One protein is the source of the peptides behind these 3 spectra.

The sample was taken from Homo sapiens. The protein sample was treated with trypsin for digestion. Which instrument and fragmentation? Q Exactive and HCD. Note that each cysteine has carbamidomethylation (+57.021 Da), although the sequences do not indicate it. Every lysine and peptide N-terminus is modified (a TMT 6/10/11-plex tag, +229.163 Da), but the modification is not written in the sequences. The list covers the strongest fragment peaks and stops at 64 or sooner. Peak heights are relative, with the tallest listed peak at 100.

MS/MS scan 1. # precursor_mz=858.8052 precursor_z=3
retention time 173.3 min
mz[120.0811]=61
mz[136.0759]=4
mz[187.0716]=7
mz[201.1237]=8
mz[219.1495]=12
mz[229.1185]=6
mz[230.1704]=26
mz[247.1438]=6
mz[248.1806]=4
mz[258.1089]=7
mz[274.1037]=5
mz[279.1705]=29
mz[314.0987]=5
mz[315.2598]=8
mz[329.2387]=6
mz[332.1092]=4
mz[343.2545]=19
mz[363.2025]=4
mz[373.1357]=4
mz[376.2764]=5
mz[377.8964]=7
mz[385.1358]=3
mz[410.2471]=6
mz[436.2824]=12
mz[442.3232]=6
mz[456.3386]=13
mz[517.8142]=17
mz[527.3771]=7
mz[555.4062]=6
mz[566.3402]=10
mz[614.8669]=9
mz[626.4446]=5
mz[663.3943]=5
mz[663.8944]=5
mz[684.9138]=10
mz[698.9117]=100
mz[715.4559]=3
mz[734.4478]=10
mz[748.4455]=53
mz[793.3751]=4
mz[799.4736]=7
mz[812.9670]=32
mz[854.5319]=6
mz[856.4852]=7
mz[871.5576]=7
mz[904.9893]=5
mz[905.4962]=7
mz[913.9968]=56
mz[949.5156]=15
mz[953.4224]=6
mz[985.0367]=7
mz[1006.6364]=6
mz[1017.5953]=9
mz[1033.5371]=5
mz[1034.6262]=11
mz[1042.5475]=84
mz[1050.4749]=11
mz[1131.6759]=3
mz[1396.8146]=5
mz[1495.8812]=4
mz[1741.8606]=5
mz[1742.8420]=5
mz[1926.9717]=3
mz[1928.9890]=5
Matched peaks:
279.17 y2 +FL
343.25 b1 +L
456.34 b2 +L
527.38 b3 +A
715.46 b5 +ST
871.56 b6 +R
436.28 b6++
1034.63 b7 +Y
517.81 b7++
1131.68 b8 +P
566.34 b8++
614.87 b9++ +P
663.39 b10++ +P
1396.81 b11 +A
698.91 b11++
1495.88 b12 +V
748.45 b12++
812.97 b13++ +E
856.49 b14++ +S
914.00 b15++ +D
949.52 b16++ +A
985.04 b17++ +A
1042.55 b18++ +D
854.53 b6-NH3
1017.60 b7-NH3
904.99 b15-H2O++
1033.54 b18-H2O++
315.26 a1
187.07 DA internal
201.12 VE-CO internal
219.15 VF-CO internal
229.12 VE internal
247.14 VF internal
258.11 DAA internal
274.10 SDA internal
314.10 ESD-H2O internal
332.11 ESD internal
363.20 PPPA internal
373.14 DAAD internal
120.08 immonium F
136.08 immonium Y
230.17 whole tag
663.89 b10++ iso1
905.50 b15-H2O++ iso1
Proposed peptide: LLASTRYPPPAVESDAADIVFL (0.99)

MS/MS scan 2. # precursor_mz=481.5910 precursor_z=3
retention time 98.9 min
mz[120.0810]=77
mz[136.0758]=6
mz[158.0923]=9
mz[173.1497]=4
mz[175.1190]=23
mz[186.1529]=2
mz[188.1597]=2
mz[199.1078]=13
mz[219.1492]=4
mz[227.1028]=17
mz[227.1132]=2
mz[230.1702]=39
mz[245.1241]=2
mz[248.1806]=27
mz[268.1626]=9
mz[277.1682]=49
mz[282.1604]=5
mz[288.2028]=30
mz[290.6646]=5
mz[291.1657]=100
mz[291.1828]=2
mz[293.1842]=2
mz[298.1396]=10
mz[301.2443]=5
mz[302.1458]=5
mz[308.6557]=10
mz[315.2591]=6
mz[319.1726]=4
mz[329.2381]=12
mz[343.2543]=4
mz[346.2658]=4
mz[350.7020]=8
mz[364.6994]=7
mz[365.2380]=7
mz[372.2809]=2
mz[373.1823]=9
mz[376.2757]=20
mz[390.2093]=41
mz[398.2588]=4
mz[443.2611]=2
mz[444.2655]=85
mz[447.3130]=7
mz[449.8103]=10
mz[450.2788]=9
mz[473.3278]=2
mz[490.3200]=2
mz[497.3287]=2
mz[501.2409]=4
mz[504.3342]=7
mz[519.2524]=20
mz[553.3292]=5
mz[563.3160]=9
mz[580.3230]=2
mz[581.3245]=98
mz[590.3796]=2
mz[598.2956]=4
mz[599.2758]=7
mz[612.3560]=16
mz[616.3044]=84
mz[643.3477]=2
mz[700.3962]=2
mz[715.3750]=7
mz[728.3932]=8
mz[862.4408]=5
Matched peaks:
175.12 y1 +R
319.17 y3 +GS
390.21 y4 +A
519.25 y5 +E
616.30 y6 +P
308.66 y6++
715.38 y7 +V
862.44 y8 +F
329.24 b1 +V
444.27 b2 +N[+0.9840]
581.32 b3 +H
291.17 b3++
728.39 b4 +F
364.70 b4++
158.09 y1-NH3
245.12 y2-NH3
302.15 y3-NH3
373.18 y4-NH3
501.24 y5-H2O
598.30 y6-H2O
599.28 y6-NH3
563.32 b3-H2O
282.16 b3-H2O++
301.24 a1
553.33 a3
700.40 a4
199.11 PE-CO internal
227.10 PE internal
298.14 PEA internal
120.08 immonium F
230.17 whole tag
Proposed peptide: VN[+0.9840]HFVPEAGSR (0.99)

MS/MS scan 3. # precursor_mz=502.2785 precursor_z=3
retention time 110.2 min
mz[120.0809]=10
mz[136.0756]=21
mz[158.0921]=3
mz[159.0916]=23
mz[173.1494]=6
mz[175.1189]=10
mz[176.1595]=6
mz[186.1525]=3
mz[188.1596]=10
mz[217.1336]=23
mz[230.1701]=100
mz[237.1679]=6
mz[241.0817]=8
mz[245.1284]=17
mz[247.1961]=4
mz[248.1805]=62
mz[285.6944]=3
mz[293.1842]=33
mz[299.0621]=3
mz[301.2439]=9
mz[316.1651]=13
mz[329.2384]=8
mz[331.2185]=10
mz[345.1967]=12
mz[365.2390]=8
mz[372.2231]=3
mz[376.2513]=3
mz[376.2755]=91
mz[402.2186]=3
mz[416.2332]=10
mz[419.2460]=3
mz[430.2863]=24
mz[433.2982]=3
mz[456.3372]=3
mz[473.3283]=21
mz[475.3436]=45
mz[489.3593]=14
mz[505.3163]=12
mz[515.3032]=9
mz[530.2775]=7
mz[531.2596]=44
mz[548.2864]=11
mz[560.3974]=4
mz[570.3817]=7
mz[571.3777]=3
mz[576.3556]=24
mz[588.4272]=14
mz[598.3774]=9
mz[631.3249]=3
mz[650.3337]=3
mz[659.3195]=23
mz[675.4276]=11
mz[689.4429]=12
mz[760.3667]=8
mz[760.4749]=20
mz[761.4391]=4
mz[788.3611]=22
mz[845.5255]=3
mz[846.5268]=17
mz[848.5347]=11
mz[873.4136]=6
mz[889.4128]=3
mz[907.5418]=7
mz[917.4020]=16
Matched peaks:
376.28 y1 +K
475.34 y2 +V
588.43 y3 +L
345.20 b1 +N[+0.9840]
416.23 b2 +A
531.26 b3 +D
659.32 b4 +Q
788.36 b5 +E
917.40 b6 +E
631.32 a4
760.37 a5
889.41 a6
230.17 whole tag
Proposed peptide: N[+0.9840]ADQEELVK (0.99)

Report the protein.
Collagen alpha-3(VI) chain (COL6A3, P12111).